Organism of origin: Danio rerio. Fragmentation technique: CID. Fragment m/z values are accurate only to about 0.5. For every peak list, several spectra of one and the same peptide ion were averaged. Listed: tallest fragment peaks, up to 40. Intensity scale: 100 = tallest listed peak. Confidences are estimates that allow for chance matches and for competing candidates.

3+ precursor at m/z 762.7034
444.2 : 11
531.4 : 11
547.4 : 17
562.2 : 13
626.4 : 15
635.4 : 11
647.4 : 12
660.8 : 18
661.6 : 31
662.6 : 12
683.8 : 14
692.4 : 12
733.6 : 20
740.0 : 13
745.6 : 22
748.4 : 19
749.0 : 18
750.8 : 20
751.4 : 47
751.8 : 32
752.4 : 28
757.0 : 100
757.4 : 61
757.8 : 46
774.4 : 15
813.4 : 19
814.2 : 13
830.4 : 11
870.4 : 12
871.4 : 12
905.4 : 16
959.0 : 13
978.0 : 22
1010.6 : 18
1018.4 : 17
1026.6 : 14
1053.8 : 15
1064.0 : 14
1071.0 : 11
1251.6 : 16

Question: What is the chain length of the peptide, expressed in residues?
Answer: 19 residues.

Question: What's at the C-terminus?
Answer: That is lysine (K).

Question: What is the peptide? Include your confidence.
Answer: QIQQERDELQDEINSQNAK
Confidence in the match: near certain

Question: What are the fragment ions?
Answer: y5 (547.4), y6 (661.6), y7 (774.4), y9 (1018.4), y14^2 (830.4), y16^2 (959.0), b11^2 (692.4), b13^2 (813.4), b16^2 (978.0), b14^2 or a7 (870.4), y6 M+1 (662.6)